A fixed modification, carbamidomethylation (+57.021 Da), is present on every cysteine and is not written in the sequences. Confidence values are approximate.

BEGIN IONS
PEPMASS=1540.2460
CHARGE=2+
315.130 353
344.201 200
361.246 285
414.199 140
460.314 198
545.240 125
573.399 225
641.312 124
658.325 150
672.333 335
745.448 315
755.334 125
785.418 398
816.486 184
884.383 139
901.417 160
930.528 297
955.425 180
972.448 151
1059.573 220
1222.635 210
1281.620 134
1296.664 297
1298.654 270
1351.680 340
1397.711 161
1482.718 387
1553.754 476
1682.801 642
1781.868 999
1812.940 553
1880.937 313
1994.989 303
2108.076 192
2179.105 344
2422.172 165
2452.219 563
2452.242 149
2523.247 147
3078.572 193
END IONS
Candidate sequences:
1) GQEVMLNEALNVVEAMEYENAGDIVTLK [confident]
PTMs: none; Elemental formula: C132H215N33O47S2; Theoretical neutral mass: 3078.4890 Da; Error: -3.7 ppm; Cleavages seen: 21 of 27; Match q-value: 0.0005; Order taken from the database: G1-E3, N7-E8, G22-D23, T26-K28
Fragment annotation:
b3: 315.130
int(VML): 344.201
y3: 361.246
b4: 414.199
y4: 460.314
b5: 545.240
y5: 573.399
b6: 658.325
y7: 745.448
y8: 816.486
b8-NH3: 884.383
b8: 901.417
y9: 930.528
b9-NH3: 955.425
b9: 972.448
y10: 1059.573
y11: 1222.635
b12-NH3: 1281.620
b12: 1298.654
y12: 1351.680
b13: 1397.711
y13: 1482.718
y14: 1553.754
y15: 1682.801
y16: 1781.868
y17: 1880.937
y18: 1994.989
y19: 2108.076
y20: 2179.105
y22: 2422.172

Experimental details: The material is from Streptomyces rimosus subsp. rimosus. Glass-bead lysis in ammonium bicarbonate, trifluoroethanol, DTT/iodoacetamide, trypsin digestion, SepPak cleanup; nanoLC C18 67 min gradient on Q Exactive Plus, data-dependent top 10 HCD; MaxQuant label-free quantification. The sample: material: cells. Proteins were digested with trypsin. These are deconvoluted peaks, so an ion of higher charge, the precursor included, can appear at its 1+ m/z.